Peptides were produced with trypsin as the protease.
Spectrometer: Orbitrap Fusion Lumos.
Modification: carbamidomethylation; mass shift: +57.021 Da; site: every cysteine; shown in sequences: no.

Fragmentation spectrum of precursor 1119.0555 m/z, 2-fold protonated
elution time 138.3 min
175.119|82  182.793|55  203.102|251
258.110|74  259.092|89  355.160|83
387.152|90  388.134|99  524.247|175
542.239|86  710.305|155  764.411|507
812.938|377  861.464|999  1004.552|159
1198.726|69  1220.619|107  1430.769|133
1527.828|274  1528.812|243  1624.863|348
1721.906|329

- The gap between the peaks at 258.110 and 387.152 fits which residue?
  Gap 129.042: glutamate (E), residue mass 129.043.

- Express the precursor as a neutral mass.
  Multiplying (m/z − 1.00728) by 2 gives a neutral mass of 2236.096 Da.

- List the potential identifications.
  GAEEEPPPPLQAVLVADSFDR
Confidence in the match: 99%
Runners-up: none

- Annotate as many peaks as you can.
  175.119 y1 +R | 524.247 y4 +SFD | 1220.619 y11 | 1430.769 y13 +PL | 764.411 y14(2+) +P | 1624.863 y15 +P | 812.938 y15(2+) | 1721.906 y16 +P | 861.464 y16(2+) | 258.110 b3 +GAE | 387.152 b4 +E | 710.305 b7 +EPP | 1527.828 b15 | 259.092 int. EE | 388.134 int. EEE

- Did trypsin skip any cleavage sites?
  It has none.

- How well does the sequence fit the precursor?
  We calculate m/z 1119.0579, so the error is -2.1 ppm.